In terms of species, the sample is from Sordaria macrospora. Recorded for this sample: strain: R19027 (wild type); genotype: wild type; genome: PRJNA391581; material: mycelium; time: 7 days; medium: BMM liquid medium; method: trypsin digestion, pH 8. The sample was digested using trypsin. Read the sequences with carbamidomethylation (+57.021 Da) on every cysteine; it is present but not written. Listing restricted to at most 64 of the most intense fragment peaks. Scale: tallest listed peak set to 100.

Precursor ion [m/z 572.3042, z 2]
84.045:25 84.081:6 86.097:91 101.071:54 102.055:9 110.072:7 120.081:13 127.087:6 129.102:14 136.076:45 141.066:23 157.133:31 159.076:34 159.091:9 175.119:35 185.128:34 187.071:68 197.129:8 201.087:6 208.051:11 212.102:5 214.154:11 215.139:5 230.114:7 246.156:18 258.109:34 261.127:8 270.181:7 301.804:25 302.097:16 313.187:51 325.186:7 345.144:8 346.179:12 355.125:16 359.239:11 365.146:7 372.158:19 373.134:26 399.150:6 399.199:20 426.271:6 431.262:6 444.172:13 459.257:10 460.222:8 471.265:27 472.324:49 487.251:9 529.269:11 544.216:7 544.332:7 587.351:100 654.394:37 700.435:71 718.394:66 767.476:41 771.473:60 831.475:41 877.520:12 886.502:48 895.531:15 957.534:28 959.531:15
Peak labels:
- y1 +R, 175.119
- y2 +A, 246.156
- y3 +I, 359.239
- y4 +L, 472.324
- y5 +D, 587.351
- y6 +I, 700.435
- y7 +A, 771.473
- y8 +D, 886.502
- y9 +A, 957.534
- b2 +AD, 187.071
- b3 +A, 258.109
- b4 +D, 373.134
- b5 +A, 444.172
- b4-H2O, 355.125
- a2, 159.076
- a3, 230.114
- int. DAD, 302.097
- imm. L/I, 86.097
Rank 1: ADADAIDLIAR
Confidence: 0.99
Modifications: none | Elemental formula: C48H82N14O18 | Theoretical neutral mass: 1142.5932 Da | Error: +0.6 ppm | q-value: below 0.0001 | Protein match: Protein kinase domain-containing protein (SMACR_04408, A0A8S8ZN98) | Order not fixed by the main ion series: A1-D2
Likely co-fragmented peptide: LAQIM[Oxidation]PSLVR (2+, m/z 572.33): b2 185.128, b3 313.187, b4 426.271, y6 718.394, y7 831.475, y8 959.531